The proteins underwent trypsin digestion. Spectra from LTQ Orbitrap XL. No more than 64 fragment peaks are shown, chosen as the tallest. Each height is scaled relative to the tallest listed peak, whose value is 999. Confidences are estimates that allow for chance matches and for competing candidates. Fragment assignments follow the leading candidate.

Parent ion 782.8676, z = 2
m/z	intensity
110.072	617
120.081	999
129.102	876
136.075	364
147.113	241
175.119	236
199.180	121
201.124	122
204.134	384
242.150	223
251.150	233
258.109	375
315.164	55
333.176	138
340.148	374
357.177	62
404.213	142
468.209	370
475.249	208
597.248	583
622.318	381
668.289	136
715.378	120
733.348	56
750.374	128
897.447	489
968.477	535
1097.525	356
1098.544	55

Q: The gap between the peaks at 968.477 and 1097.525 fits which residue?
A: Taking the difference yields 129.048, in agreement with glutamate (E), residue mass 129.043.

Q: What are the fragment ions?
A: F immonium = 120.081 | y1-H2O = 129.102 | b5 = 597.248 | y9 = 968.477 | y8 = 897.447 | y2 = 204.134 | y6 = 622.318 | internal-QE = 258.109 | b3 = 340.148 | b4 = 468.209 | y10 = 1097.525 | y1 = 147.113 | internal-LQ = 242.150 | y5 = 475.249 | y4 = 404.213 | y3 = 333.176 | b6 = 668.289 | y7 = 750.374 | internal-DLQ = 357.177 | y7-NH3 = 733.348 | y3-H2O = 315.164

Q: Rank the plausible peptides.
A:
  [-17.0265]-QDLQEAFQFAAEGK | 99%